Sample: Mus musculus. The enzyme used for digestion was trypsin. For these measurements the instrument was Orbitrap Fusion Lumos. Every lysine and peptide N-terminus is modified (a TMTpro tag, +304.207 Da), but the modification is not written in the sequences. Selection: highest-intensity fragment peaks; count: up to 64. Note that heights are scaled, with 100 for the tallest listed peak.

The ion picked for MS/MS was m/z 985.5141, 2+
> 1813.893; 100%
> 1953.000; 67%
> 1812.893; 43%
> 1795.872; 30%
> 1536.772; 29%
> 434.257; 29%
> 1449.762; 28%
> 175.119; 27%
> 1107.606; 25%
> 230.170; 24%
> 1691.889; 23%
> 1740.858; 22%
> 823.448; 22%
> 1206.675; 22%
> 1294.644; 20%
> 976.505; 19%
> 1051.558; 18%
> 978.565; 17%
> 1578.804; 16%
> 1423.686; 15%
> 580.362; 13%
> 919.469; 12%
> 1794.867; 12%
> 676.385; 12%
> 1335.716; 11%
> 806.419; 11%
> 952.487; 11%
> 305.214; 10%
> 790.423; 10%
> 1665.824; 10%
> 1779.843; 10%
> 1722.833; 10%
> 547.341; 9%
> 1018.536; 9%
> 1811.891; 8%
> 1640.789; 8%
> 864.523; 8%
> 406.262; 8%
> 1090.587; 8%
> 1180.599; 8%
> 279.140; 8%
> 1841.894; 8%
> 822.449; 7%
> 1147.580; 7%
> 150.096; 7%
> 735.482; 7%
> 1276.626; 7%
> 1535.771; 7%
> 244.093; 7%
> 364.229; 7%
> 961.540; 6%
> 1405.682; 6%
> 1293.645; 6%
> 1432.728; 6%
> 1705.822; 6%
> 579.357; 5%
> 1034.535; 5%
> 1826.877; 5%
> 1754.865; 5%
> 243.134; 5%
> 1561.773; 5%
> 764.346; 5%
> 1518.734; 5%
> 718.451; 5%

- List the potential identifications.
  ELENEVENEQ[+0.9840]K (prob. 0.99)

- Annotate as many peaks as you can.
  intact tag (305.214); a1 (406.262); b1 (434.257); b2 (547.341); y2 (580.362); b3 (676.385); b4 (790.423); y4-NH3 (806.419); y4 (823.448); b5 (919.469); y5 (952.487); p-H2O^2 (976.505); b6 (1018.536); y6-NH3 (1034.535); y6 (1051.558); b7 (1147.580); y7 (1180.599); y8-H2O (1276.626); y8 (1294.644); y9-H2O (1405.682); y9 (1423.686); y10 (1536.772)

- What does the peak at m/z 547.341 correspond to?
  At m/z 547.341: b2, corresponding to the first 2 residues (EL), charge 1+.

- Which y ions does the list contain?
  y2, y4, y5, y6, y7, y8, y9 and y10.